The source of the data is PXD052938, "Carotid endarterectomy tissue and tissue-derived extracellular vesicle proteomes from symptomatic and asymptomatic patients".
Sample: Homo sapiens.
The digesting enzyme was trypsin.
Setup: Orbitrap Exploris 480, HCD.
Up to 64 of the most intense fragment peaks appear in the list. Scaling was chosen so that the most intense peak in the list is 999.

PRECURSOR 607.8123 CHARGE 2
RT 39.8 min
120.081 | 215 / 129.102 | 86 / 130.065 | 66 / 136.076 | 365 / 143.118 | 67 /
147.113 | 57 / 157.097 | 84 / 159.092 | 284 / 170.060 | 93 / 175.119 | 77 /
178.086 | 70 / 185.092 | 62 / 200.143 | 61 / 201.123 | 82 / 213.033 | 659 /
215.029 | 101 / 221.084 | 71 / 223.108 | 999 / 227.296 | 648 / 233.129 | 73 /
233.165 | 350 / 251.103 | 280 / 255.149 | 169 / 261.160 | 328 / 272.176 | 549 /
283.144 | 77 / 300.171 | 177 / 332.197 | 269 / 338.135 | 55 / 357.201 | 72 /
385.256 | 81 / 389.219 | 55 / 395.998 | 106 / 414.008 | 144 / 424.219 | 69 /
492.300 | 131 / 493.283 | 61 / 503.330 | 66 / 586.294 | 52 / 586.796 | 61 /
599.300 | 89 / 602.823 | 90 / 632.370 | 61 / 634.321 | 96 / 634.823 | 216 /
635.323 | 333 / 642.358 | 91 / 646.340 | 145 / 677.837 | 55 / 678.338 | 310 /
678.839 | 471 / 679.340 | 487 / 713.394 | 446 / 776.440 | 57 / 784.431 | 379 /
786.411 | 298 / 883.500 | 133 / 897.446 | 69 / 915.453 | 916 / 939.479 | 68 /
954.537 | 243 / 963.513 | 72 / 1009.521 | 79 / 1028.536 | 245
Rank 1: WLQ[+0.9840]GSQELPR (99%)
Modified residues: deamidation on Q3 | Elemental formula: C54H83N15O17 | Monoisotopic mass: 1213.6091 Da | Bonds covered: 6 of 9 | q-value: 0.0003 | Neutral mass: 1213.610 Da
Assigned peaks:
- 915.453: y(8)
- 786.411: y(7)
- 159.092: imm(W)
- 1028.536: y(9)
- 300.171: b(2)
- 642.358: y(5)
- 599.300: parent-NH3++
- 385.256: y(3)
- 175.119: y(1)
- 897.446: y(8)-H2O